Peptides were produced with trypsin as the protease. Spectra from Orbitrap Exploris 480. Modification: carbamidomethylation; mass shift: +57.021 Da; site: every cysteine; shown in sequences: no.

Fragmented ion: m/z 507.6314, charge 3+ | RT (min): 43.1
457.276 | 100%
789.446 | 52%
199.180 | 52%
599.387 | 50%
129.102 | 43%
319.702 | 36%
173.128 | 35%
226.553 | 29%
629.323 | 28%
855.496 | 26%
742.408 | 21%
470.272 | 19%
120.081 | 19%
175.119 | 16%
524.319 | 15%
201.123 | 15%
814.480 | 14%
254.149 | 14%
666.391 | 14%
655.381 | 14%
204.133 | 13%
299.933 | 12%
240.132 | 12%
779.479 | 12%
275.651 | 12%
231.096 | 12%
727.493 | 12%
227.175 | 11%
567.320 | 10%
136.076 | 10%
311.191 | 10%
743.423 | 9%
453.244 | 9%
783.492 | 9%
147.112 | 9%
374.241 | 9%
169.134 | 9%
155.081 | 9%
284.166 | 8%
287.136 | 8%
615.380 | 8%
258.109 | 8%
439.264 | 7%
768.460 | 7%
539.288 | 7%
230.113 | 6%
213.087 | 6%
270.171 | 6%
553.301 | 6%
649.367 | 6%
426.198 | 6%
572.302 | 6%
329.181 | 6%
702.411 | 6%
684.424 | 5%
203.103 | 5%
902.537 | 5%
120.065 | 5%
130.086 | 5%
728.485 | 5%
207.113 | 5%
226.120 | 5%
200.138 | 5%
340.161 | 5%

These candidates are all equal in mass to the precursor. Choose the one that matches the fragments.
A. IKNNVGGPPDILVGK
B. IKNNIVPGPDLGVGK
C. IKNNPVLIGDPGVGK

IKNNPVLIGDPGVGK, listed as C. The number of matched b and y ions is 4 for A, 5 for B and 12 for C.

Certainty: secure
Annotated peaks:
129.102 → y1-H2O
130.086 → y1-NH3
147.112 → y1
204.133 → y2
254.149 → int(PGV)
275.651 → b5-NH3^2
284.166 → b5^2
453.244 → b4-NH3
457.276 → y5
470.272 → b4
567.320 → b5
572.302 → y6
629.323 → y7
649.367 → b6-NH3
666.391 → b6
742.408 → y8
779.479 → b7
855.496 → y9